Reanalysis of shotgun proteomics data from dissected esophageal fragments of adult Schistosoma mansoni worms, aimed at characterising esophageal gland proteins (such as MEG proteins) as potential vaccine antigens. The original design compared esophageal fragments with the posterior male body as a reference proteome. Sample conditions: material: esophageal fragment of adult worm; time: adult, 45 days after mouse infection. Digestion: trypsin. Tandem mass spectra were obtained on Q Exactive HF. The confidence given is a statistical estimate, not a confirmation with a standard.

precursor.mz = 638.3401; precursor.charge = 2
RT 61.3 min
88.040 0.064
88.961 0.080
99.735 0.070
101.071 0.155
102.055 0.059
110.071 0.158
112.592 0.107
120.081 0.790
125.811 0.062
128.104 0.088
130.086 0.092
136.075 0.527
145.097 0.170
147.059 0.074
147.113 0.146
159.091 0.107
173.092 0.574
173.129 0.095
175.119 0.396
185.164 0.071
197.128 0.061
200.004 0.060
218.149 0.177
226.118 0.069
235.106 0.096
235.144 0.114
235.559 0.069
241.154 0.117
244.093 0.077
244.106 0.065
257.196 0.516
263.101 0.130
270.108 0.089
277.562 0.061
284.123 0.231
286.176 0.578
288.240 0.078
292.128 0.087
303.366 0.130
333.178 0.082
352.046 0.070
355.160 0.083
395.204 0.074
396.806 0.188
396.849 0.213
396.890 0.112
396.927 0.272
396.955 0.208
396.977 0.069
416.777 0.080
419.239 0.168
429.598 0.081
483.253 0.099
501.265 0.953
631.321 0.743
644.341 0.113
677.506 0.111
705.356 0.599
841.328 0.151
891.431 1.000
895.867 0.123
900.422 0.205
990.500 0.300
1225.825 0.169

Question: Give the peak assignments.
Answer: 147.113 -> y(1)+ +K, 218.149 -> y(2)+ +A, 333.178 -> y(3)+ +D, 501.265 -> y(5)+ +PA, 705.356 -> y(7)+ +GF, 891.431 -> y(8)+ +W, 990.500 -> y(9)+ +V, 173.092 -> b(2)+ +TA, 286.176 -> b(3)+ +I, 130.086 -> y(1)-NH3+, 483.253 -> y(5)-H2O+, 145.097 -> a(2)+, 244.106 -> internal WG, 284.123 -> internal PAD, 355.160 -> internal PADA, 88.040 -> imm D, 120.081 -> imm F, 159.091 -> imm W

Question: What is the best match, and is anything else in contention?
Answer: TAIVWGFPADAK, 0.99